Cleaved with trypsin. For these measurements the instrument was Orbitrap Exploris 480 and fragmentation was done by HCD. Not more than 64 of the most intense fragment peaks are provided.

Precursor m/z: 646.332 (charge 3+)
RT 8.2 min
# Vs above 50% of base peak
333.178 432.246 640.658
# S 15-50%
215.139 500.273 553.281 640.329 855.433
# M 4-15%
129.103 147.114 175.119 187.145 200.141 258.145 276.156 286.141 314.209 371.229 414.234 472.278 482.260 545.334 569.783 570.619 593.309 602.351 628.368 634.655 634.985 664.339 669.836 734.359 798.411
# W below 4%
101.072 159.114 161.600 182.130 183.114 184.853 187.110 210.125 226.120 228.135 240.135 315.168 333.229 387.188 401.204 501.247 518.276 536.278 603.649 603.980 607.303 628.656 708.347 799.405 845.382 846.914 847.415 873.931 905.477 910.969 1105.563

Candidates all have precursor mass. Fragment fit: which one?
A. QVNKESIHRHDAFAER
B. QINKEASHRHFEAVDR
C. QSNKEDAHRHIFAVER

It's A: QVNKESIHRHDAFAER. A count of matched b and y ions gives 11 for A, 1 for B and 1 for C.

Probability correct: 99%
Peaks accounted for:
a1 101.072
y1 175.119
a2 200.141
b2-H2O 210.125
b2 228.135
y8^2 501.247
y9^2 569.783
y14^3 570.619
y5 593.309
prec-H2O^3 640.329
prec-NH3^3 640.658
b11-NH3^2 664.339
y11^2 669.836
b12^2 708.347
y12^2 734.359
y13^2 798.411
y7 845.382
y14-NH3^2 846.914
y14^2 855.433